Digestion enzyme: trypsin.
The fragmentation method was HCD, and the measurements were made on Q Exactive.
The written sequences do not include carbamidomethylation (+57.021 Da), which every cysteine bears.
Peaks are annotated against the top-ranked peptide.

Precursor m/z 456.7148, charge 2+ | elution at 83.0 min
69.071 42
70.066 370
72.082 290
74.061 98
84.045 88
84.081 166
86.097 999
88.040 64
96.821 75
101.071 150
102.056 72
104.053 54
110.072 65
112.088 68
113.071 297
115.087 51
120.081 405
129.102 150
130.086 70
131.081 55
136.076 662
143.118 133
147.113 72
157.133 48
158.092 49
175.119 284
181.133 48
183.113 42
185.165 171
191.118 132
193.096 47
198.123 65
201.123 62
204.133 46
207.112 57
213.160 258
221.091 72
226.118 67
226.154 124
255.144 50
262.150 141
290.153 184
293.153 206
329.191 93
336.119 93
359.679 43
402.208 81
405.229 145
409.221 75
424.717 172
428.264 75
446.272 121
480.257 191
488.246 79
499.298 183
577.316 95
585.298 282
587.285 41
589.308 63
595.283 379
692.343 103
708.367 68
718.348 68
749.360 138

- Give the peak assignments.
  * 175.12 = y1
* 446.27 = y4
* 577.32 = y5
* 692.34 = y6
* 749.36 = y7
* 221.09 = b2
* 336.12 = b3
* 158.09 = y1-NH3
* 428.26 = y4-H2O
* 193.10 = a2
* 86.10 = L/I immonium
* 88.04 = D immonium
* 104.05 = M immonium
* 112.09 = R-NH3 immonium
* 136.08 = Y immonium

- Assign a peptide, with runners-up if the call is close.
  - YGDMASLR	confident

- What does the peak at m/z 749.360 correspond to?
  At m/z 749.360: y7, corresponding to the last 7 residues (GDMASLR), charge 1+.

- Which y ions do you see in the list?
  y1, y4, y5, y6 and y7.